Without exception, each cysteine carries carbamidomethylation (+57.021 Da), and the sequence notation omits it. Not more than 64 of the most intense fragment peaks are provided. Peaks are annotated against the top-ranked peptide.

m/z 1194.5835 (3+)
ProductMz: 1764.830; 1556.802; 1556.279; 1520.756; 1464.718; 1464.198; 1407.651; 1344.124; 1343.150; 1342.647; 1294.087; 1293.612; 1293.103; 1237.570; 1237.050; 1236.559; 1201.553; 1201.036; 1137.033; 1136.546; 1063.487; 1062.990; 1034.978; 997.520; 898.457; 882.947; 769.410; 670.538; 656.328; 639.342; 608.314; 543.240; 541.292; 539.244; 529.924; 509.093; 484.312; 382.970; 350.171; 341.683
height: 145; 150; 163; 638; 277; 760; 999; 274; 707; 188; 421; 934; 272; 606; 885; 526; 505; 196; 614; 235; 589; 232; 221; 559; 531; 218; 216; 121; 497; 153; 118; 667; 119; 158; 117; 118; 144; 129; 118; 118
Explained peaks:
| m/z | ion |
|---|---|
| 639.342 | y10^2 |
| 882.947 | y15^2 |
| 1062.990 | y19^2 |
| 1136.546 | y20^2 |
| 1201.036 | y21^2 |
| 1236.559 | y22^2 |
| 1293.103 | y23^2 |
| 1342.647 | y24^2 |
| 543.240 | b5 |
| 656.328 | b6 |
| 769.410 | b7 |
| 898.457 | b8 |
| 997.520 | b9 |
| 1237.050 | y22^2 iso1 |
Proposed sequence: DVEQALLEVIAEFGGMDTEAADEFLSELRVER
Match confidence: 90%
Other possibilities: none in contention
Mods: none; Chemical formula: C155H245N39O56S; Calculated monoisotopic mass: 3580.7243 Da; Precursor error: +1.2 ppm; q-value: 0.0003; From protein: Sulfite reductase [NADPH] flavoprotein alpha-component (cysJ, Q8X7U1); Residues: 561-592; Organism: Escherichia coli; Residues the ladder does not order: D1-A5, G14-D17, T18-D22, E23-R32

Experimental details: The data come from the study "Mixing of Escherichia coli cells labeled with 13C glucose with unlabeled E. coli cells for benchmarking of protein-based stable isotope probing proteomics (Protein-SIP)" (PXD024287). The sample under study is from Escherichia coli. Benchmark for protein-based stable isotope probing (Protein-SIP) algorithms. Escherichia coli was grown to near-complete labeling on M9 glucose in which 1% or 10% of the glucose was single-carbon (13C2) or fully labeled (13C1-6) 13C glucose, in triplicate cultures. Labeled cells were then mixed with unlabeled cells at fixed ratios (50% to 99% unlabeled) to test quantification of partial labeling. The sample: strain: K-12; material: cell pellet; medium: M9 minimal medium with glucose. Proteolytic enzyme: trypsin. Setup: Q Exactive Plus, HCD.